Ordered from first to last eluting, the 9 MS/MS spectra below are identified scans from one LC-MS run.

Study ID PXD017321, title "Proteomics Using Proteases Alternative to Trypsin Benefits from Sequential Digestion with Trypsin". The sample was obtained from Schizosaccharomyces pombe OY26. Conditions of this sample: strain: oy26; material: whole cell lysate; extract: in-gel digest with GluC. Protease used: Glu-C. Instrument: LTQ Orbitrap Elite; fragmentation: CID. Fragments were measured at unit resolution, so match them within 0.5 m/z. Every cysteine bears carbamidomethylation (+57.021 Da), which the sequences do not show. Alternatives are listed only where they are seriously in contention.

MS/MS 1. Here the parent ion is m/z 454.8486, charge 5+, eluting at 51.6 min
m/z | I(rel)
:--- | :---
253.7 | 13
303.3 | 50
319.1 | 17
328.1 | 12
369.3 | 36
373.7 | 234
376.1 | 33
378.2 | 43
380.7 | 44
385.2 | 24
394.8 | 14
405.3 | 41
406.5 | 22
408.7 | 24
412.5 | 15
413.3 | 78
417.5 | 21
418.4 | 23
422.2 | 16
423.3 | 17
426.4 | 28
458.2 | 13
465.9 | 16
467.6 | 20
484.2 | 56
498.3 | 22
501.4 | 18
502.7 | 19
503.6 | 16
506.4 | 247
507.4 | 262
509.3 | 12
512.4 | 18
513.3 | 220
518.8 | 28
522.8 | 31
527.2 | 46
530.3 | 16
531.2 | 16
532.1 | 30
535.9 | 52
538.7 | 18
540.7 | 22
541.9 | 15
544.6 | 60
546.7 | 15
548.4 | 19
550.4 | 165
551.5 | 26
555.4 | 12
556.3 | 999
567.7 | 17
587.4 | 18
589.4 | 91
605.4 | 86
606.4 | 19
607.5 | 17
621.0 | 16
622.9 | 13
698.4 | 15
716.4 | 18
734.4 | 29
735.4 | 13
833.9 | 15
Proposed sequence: LNKTKPIWTRNPSEVTKEE
Certainty: almost certain, 98%
Ions assigned: 303.3 -> y5 2+, 405.3 -> y3, 506.4 -> y4, 513.3 -> b13 3+, 550.4 -> b14-H2O 3+ or b14-NH3 3+, 556.3 -> b14 3+, 589.4 -> b15 3+, 605.4 -> y5, 606.4 -> y5 iso1, 734.4 -> y6, 735.4 -> y6 iso1

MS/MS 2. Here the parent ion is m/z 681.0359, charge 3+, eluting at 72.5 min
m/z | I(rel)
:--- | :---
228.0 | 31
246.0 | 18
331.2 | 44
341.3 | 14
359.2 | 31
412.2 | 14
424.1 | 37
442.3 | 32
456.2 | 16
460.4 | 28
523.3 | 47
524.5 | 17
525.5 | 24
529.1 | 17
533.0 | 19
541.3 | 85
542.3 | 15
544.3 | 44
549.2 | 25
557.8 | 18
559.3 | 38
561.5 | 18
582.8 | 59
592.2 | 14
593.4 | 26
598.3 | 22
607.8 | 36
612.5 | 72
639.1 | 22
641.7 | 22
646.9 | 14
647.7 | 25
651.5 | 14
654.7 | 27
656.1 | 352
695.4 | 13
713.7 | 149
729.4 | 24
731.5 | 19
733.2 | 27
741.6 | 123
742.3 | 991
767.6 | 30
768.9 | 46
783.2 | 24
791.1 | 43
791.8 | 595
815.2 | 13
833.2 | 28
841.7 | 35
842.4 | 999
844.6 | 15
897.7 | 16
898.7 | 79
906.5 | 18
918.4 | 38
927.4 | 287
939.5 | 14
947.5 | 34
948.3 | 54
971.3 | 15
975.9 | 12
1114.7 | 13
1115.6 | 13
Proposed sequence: TSGLTVGDPVQRTGKPLSVE
Certainty: almost certain, 99%
Ions assigned: 228.0 -> b3-H2O, 359.2 -> b4, 442.3 -> b5-H2O, 460.4 -> b5, 541.3 -> b6-H2O, 542.3 -> b6-H2O iso1, 544.3 -> y5, 559.3 -> b6, 656.1 -> y12 2+, 713.7 -> y13 2+, 729.4 -> y7, 742.3 -> y14 2+, 791.8 -> y15 2+, 842.4 -> y16 2+, 927.4 -> b10 or y18 2+, 947.5 -> b19 2+

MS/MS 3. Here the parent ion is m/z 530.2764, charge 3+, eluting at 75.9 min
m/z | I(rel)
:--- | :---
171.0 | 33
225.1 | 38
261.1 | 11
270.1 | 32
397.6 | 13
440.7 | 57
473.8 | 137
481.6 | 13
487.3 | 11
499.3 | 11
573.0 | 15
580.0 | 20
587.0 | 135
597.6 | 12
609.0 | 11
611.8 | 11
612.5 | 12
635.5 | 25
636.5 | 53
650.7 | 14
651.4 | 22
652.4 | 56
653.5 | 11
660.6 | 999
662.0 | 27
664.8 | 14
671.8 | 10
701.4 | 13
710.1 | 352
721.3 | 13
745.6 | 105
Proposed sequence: VAVPVTVHCDHLIE
Certainty: highly likely, 90%
Ions assigned: 171.0 -> b2, 270.1 -> b3, 440.7 -> y11 3+, 651.4 -> y11-H2O 2+, 660.6 -> y11 2+, 710.1 -> y12 2+, 745.6 -> y13 2+

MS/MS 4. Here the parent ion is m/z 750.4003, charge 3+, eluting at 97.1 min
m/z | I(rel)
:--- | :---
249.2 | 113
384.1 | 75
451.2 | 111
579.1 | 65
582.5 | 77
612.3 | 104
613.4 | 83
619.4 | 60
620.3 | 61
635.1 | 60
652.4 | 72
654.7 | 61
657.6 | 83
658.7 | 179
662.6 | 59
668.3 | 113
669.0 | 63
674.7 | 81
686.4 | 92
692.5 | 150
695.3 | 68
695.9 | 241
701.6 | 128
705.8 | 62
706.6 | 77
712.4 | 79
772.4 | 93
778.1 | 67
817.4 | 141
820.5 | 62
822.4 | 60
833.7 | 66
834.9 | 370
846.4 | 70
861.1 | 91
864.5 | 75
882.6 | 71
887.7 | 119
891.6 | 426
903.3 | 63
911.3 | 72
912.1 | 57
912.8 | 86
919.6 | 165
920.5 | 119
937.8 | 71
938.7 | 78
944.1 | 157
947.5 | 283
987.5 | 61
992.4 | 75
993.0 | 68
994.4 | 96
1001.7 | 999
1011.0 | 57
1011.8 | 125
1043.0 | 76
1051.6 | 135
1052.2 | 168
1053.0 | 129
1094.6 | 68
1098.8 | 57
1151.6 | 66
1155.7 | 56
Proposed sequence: DIKAAIKAASEGPMKGVLGYTE
Certainty: almost certain, 99%
Ions assigned: 249.2 -> y2, 451.2 -> y4-H2O, 582.5 -> y5, 612.3 -> b6, 674.7 -> y20 3+, 692.5 -> b14 2+, 701.6 -> b21 3+, 834.9 -> b17 2+, 864.5 -> b9-H2O, 882.6 -> b9, 919.6 -> b19 2+, 1011.0 -> y20 2+, 1051.6 -> b21 2+, 1094.6 -> y10, 1098.8 -> b11, 1151.6 -> y11, 1155.7 -> b12

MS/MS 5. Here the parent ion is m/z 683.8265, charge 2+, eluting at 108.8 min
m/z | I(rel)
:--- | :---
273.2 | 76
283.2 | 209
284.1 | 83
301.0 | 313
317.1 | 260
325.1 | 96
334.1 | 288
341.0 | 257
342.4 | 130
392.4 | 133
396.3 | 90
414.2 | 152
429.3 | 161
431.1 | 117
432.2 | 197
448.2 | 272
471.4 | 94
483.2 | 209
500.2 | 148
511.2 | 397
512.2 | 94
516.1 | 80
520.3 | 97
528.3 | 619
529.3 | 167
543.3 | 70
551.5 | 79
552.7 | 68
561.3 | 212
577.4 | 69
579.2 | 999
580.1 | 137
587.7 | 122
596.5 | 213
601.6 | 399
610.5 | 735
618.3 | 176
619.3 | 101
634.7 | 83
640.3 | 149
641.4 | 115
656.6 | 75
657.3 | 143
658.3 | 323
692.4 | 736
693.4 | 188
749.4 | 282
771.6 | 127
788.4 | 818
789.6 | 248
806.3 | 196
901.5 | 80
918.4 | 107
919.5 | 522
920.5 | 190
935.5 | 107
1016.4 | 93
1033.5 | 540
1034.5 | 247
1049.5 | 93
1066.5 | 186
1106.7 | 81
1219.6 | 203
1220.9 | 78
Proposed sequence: DGKMFIGGLNWE
Certainty: almost certain, 99%
Ions assigned: 273.2 -> a3, 283.2 -> b3-H2O, 301.0 -> b3, 334.1 -> y2, 414.2 -> b4-H2O, 431.1 -> y3-NH3, 432.2 -> b4, 448.2 -> y3, 543.3 -> y4-H2O, 561.3 -> y4 or b5-H2O, 579.2 -> b5, 580.1 -> b5 iso1, 610.5 -> b11 2+, 618.3 -> y5, 657.3 -> y6-H2O, 658.3 -> y6-NH3, 692.4 -> b6, 693.4 -> b6 iso1, 749.4 -> b7, 788.4 -> y7, 806.3 -> b8, 901.5 -> b9-H2O, 919.5 -> b9, 920.5 -> b9 iso1, 935.5 -> y8, 1016.4 -> b10-NH3, 1033.5 -> b10, 1034.5 -> b10 iso1, 1049.5 -> y9-NH3, 1066.5 -> y9, 1219.6 -> b11

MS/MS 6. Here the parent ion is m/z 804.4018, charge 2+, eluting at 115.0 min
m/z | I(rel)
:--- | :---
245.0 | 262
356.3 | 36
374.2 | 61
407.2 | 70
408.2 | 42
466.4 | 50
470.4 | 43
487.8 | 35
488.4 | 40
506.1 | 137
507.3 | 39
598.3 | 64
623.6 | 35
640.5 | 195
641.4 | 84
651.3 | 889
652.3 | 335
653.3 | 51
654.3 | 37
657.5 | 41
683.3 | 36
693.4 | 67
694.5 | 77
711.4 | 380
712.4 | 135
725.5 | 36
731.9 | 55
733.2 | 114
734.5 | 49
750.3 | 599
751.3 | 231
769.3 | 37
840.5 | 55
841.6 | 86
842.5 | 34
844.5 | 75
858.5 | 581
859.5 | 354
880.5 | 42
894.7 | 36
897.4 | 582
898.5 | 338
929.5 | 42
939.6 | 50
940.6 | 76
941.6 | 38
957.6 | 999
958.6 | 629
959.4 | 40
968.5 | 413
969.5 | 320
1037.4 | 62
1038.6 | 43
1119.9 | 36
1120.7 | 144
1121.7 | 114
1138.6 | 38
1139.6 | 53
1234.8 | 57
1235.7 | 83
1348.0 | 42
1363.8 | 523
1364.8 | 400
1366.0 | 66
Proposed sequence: LIDQGLAFVYNEPE
Certainty: almost certain, 99%
Ions assigned: 245.0 -> y2, 374.2 -> y3, 470.4 -> b4, 640.5 -> b6, 641.4 -> b6 iso1, 651.3 -> y5, 652.3 -> y5 iso1, 693.4 -> b7-H2O, 694.5 -> b7-NH3, 711.4 -> b7, 712.4 -> b7 iso1, 733.2 -> y6-NH3, 750.3 -> y6, 751.3 -> y6 iso1, 840.5 -> b8-H2O, 858.5 -> b8, 859.5 -> b8 iso1, 897.4 -> y7, 898.5 -> y7 iso1, 929.5 -> a9, 939.6 -> b9-H2O, 940.6 -> b9-NH3, 941.6 -> b9-NH3 iso1, 957.6 -> b9, 958.6 -> b9 iso1, 968.5 -> y8, 969.5 -> y8 iso1, 1120.7 -> b10, 1121.7 -> b10 iso1, 1138.6 -> y10, 1234.8 -> b11, 1363.8 -> b12, 1364.8 -> b12 iso1

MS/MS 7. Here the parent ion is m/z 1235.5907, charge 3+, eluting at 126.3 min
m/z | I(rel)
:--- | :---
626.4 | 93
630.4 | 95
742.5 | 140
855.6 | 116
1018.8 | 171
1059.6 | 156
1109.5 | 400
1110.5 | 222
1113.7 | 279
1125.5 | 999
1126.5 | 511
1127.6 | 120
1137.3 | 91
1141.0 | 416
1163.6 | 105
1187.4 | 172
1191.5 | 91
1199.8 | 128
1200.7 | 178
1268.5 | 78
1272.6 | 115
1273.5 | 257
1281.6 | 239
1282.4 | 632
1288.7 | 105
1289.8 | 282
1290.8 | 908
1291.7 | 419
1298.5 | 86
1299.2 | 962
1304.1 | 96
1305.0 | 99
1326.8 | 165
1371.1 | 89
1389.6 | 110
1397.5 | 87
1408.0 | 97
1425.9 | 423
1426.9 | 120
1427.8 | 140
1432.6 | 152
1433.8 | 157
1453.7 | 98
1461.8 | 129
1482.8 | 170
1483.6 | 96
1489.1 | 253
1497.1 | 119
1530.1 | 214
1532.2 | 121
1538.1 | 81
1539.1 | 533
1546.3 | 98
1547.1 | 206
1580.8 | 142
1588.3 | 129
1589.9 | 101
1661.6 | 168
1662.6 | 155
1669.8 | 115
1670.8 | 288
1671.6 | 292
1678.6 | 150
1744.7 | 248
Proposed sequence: VSDVGNAVLDGADLVMLSGETTKGSYPVEAVTYM[Oxidation]AE
Certainty: highly likely, 90%
Ions assigned: 630.4 -> y5, 742.5 -> b8, 855.6 -> b9, 1018.8 -> y19 2+, 1125.5 -> y10, 1126.5 -> y10 iso1, 1137.3 -> b23 2+, 1281.6 -> b26-H2O 2+, 1288.7 -> y11, 1290.8 -> b26 2+, 1304.1 -> y24 2+, 1326.8 -> b14, 1425.9 -> y27 2+, 1432.6 -> y13, 1433.8 -> y13 iso1, 1453.7 -> b29 2+, 1489.1 -> b30 2+, 1532.2 -> y29 2+, 1538.1 -> b31 2+, 1661.6 -> b33-H2O 2+ or y15, 1669.8 -> b17, 1670.8 -> b33 2+, 1744.7 -> y16-H2O

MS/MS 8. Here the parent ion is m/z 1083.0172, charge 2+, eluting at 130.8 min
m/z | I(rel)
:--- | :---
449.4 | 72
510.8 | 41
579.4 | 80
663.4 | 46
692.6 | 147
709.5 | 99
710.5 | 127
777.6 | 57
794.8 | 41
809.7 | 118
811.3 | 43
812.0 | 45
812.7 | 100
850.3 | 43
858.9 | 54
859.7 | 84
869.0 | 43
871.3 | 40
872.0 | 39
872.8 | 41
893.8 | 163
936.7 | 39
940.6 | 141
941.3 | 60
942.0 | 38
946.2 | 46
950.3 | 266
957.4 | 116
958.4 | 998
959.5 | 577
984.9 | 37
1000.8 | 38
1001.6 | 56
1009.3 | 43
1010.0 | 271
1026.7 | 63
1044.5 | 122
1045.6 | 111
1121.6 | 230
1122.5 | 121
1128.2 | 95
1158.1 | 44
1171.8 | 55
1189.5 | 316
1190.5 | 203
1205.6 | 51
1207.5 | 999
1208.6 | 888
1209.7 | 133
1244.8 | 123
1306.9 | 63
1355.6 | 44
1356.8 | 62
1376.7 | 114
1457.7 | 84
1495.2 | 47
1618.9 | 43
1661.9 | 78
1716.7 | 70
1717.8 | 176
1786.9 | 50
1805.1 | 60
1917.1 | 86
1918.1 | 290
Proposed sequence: YLPMGFTFSYPANQVSITE
Certainty: highly likely, 90%
Ions assigned: 449.4 -> y4, 709.5 -> b6, 940.6 -> y9-H2O, 957.4 -> b8, 958.4 -> y9, 959.5 -> y9 iso1, 1044.5 -> b9, 1121.6 -> y10, 1122.5 -> y10 iso1, 1189.5 -> b10-H2O, 1207.5 -> b10, 1208.6 -> y11, 1209.7 -> y11 iso1, 1355.6 -> y12, 1716.7 -> b15, 1786.9 -> b16-NH3, 1917.1 -> b17

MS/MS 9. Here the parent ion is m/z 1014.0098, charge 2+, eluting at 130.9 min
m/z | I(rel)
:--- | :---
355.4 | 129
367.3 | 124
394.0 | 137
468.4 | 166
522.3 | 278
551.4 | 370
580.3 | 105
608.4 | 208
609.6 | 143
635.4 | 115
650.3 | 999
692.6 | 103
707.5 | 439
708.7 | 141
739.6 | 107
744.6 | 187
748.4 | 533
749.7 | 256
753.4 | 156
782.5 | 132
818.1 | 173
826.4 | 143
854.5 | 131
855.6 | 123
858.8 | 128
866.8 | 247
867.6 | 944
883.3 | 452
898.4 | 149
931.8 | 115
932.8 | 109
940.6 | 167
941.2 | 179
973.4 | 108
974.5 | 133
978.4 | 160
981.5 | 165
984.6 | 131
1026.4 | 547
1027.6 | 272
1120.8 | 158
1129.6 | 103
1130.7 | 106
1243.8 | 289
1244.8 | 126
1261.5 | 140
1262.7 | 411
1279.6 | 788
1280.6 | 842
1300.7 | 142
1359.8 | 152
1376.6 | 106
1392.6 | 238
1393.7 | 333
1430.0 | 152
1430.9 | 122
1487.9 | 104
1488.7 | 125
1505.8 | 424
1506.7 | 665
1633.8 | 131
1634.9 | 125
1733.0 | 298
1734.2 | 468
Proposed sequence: VFSTYADNQPGVLIQVFE
Certainty: almost certain, 99%
Ions assigned: 394.0 -> y3, 522.3 -> y4, 580.3 -> b5-H2O, 635.4 -> y5, 748.4 -> y6, 898.4 -> b8, 984.6 -> y9-NH3, 1026.4 -> b9, 1129.6 -> y10, 1243.8 -> y11, 1244.8 -> y11 iso1, 1261.5 -> b12-H2O, 1262.7 -> b12-NH3, 1279.6 -> b12, 1392.6 -> b13, 1430.0 -> y13, 1430.9 -> y13 iso1, 1488.7 -> b14-NH3, 1505.8 -> b14, 1633.8 -> b15, 1634.9 -> b15 iso1, 1733.0 -> b16